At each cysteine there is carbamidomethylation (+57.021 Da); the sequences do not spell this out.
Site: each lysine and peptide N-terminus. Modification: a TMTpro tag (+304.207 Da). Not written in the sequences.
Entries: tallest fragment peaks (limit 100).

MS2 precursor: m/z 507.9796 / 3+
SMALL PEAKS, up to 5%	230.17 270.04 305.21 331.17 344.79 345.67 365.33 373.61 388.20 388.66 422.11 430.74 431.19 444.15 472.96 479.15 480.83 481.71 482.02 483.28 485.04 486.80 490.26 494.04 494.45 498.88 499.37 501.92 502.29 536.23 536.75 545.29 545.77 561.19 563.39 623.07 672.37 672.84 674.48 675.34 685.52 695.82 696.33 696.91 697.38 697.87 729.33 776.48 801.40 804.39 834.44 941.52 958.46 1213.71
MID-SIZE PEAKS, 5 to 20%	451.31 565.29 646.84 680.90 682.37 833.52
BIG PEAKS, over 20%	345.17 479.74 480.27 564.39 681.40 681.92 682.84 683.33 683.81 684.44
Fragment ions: y1 +K 451.31 | y2 +I 564.39 | y4 +PD 776.48 | y4++ 388.66 | y5 +G 833.52 | y6++ +E 481.71 | b3++ +RVE 345.17 | b6 +GPD 958.46 | b6++ 479.74 | b7++ +I 536.23 | b3-NH3 672.37 | y2 isotope 565.29 | y5 isotope 834.44
Hits:
#1 RVEGPDIK 99%
Formula: C55[13C]14H118N14[15N]4O19
Error: -0.1 ppm
Matched intensity: 35%
Cleavages seen: 5 of 7
Species: Streptomyces formicae
Order not shown by the fragments: R1-V2, P5-D6

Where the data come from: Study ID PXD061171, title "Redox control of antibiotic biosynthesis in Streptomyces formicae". Species of origin: Streptomyces formicae. The sample: material: whole-cell biomass; medium: SFM agar; time: 5 days growth. Proteolytic enzyme: trypsin. Fragmentation: CID; instrument: Orbitrap Eclipse. The fragment scans are low resolution (about ±0.5 m/z).